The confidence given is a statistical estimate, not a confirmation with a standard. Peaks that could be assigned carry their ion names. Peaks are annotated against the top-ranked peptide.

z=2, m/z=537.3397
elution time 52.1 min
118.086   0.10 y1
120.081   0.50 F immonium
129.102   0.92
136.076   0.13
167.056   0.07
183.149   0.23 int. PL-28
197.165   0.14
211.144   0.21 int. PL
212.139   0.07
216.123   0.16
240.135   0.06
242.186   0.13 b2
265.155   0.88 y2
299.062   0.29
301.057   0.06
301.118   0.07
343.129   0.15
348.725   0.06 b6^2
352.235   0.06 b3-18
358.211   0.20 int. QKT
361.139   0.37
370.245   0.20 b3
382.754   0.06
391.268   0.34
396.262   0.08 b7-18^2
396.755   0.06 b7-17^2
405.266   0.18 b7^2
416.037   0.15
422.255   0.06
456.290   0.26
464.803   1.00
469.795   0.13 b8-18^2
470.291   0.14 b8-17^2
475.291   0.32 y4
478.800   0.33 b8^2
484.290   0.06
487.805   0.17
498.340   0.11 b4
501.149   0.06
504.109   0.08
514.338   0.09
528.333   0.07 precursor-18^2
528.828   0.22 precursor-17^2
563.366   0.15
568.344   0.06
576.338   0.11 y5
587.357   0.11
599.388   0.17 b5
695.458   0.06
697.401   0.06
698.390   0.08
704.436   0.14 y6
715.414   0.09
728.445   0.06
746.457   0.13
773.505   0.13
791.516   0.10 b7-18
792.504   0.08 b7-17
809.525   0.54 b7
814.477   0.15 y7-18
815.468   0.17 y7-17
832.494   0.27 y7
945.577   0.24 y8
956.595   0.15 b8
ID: KIQKTPLFV, secure
Modified residues: none
Formula: C52H88N12O12
Calculated mass: 1072.6645 Da
Matched intensity: 52%
Cleavages seen: 8 of 8
Protein: Baculoviral IAP repeat-containing protein 1 (NAIP, Q13075)

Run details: The material is from Homo sapiens. The sample: extract: HLA-I bound peptides (immunoprecipitation). No protease was added before measurement. Instrument = Orbitrap Fusion Lumos; fragmentation = HCD.